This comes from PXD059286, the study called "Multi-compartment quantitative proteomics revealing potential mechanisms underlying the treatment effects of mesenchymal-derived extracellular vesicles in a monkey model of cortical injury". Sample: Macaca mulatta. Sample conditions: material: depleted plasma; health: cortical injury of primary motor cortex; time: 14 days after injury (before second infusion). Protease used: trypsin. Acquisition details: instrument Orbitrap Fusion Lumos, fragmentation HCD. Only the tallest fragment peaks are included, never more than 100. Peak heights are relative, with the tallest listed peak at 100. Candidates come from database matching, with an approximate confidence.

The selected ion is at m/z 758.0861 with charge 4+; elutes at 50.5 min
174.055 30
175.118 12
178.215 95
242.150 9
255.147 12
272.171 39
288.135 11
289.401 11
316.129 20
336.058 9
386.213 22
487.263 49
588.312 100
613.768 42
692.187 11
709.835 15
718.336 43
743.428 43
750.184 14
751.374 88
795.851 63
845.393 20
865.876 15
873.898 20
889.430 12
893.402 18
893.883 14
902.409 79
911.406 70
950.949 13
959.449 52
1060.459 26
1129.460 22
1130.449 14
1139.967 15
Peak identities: 175.118 = y1+ +R, 272.171 = y2+ +P, 386.213 = y3+ +N, 487.263 = y4+ +T, 588.312 = y5+ +T, 751.374 = y6+ +Y, 911.406 = y7+ +C(cam), 1129.460 = y8+ +W(diox), 613.768 = y9++ +P, 242.150 = b3+ +AGL, 709.835 = b12++, 795.851 = b14++ +GD, 845.393 = b15++ +V, 873.898 = b16++ +G, 902.409 = b17++ +G, 950.949 = b18++ +P, 255.147 = y2-NH3+, 893.402 = y7-H2O+, 893.883 = b17-NH3++, 288.135 = internal PW(diox)-CO, 316.129 = internal PW(diox)
Matches:
1) AGLEKNYC(cam)RNPDGDVGGPW(diox)C(cam)YTTNPR [high]
Modified residues: carbamidomethylation on C8, dioxidation on W19 and carbamidomethylation on C20; Theoretical neutral mass: 3028.3192 Da; Mass error: -1.3 ppm; Intensity explained: 66%; Source protein: Plasminogen (PLG, P12545); Organism: Macaca mulatta; Measured neutral mass: 3028.315 Da; Order taken from the database: A1-L3, E4-D12, G13-D14